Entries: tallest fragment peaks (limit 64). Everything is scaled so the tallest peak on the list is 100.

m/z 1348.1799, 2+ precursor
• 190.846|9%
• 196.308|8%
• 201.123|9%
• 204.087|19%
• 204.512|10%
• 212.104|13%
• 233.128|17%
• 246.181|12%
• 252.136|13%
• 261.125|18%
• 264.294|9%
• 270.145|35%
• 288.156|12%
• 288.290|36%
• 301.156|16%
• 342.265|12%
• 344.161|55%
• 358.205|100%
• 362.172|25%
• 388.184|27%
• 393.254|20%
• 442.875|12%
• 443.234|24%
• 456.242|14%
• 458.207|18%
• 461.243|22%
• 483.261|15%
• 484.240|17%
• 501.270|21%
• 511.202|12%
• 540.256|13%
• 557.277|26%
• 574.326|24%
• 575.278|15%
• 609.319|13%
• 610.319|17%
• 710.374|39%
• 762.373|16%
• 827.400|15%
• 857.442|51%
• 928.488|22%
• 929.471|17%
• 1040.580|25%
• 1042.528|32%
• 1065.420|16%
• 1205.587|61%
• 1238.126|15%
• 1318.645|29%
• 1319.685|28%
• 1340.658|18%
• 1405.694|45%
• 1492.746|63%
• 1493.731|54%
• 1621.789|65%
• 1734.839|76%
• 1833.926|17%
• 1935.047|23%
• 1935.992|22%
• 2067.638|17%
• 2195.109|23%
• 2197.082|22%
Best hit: ISSVNPYTVLESSIYNAFTSEFVK (prob. 50%) / LSSVNPYTVLESSIYNAFTSEFVK (prob. 50%)
Precursor neutral mass: 2694.345 Da
Peaks accounted for under the best match: {"246.18": "y2", "393.25": "y3", "609.32": "y5", "710.37": "y6", "857.44": "y7", "928.49": "y8", "1042.53": "y9", "1205.59": "y10", "1318.65": "y11", "1405.69": "y12", "1492.75": "y13", "1621.79": "y14", "1734.84": "y15", "1833.93": "y16", "2195.11": "y19", "201.12": "b2", "288.16": "b3", "501.27": "b5", "270.15": "b3-H2O", "483.26": "b5-H2O", "484.24": "b5-NH3", "212.10": "int(NP)", "233.13": "int(PY-CO)", "261.13": "int(PY)", "344.16": "int(PYT-H2O)", "362.17": "int(PYT)", "388.18": "int(SSVN)", "461.24": "int(PYTV)", "574.33": "int(PYTVL)"}

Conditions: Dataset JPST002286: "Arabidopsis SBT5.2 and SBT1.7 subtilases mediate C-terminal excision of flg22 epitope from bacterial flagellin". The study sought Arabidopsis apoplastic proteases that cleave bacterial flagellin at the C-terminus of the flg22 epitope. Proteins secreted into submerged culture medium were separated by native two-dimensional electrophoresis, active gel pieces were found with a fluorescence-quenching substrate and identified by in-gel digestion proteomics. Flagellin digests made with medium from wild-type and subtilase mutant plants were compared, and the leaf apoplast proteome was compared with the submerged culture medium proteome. Conditions of this sample: organism: Arabidopsis thaliana; strain: Columbia; material: submerged culture medium; genotype: wild type; medium: B5 liquid medium with 1% sucrose; extract: Lys-C/trypsin digest. Proteolysis was carried out with trypsin. Mass spectrometer Q Exactive, fragmentation HCD.